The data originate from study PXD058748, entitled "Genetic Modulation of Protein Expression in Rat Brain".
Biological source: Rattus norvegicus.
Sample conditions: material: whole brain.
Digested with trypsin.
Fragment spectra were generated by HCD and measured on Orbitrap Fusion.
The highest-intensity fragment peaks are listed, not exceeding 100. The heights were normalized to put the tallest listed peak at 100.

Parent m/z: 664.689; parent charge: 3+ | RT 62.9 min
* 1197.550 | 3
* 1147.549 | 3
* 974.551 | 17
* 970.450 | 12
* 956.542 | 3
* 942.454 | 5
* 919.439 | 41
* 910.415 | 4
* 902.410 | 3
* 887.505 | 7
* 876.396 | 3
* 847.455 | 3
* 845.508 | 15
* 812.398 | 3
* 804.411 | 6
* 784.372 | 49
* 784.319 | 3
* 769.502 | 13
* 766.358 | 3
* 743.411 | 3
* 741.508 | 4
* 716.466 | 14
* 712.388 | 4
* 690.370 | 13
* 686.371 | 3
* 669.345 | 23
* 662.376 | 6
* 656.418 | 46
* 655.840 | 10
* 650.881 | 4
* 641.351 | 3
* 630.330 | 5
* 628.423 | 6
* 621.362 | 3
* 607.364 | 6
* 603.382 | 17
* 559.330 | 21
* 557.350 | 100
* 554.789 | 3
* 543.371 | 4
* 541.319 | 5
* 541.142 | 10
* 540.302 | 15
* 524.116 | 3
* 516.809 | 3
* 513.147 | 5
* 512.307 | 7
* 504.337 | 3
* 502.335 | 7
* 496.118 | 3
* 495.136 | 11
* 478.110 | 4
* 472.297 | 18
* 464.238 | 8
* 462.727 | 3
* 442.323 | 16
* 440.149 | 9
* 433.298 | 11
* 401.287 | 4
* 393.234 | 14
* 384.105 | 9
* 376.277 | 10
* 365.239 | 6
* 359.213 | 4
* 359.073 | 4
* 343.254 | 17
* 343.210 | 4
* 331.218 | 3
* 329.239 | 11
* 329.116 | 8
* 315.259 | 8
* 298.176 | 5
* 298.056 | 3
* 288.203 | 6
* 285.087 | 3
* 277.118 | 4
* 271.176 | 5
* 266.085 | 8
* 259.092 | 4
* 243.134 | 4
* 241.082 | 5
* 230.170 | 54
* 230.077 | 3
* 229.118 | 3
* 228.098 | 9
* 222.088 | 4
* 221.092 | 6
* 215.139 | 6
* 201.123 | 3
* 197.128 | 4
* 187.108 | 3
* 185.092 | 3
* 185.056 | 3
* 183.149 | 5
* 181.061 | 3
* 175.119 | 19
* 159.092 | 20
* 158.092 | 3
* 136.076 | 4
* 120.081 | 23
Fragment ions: [(175.119, "y1+ +R"), (288.203, "y2+ +L"), (401.287, "y3+ +L"), (502.335, "y4+ +T"), (603.382, "y5+ +T"), (716.466, "y6+ +L"), (845.508, "y7+ +E"), (974.551, "y8+ +E"), (343.254, "b1+ +(+229.16)-L"), (472.297, "b2+ +E"), (559.330, "b3+ +S"), (690.370, "b4+ +M"), (804.411, "b5+ +N"), (919.439, "b6+ +D"), (1147.549, "b8+ +VE"), (158.092, "y1-NH3+"), (271.176, "y2-NH3+"), (956.542, "y8-H2O+"), (541.319, "b3-H2O+"), (902.410, "b6-NH3+"), (315.259, "a1+"), (662.376, "a4+"), (230.170, "whole tag")]
First choice: (+229.16)-LESMNDVEELTTLLR
Assignment confidence: 99%
Modified residues: a TMT 6/10/11-plex tag on the N-terminus
Theoretical neutral mass: 1991.0448 Da
Matched intensity: 32%
Protein: RCG35999, isoform CRA_b (Smtn, A6IKC2)
Observed mass: 1991.045 Da
Residues whose order the peaks leave open: none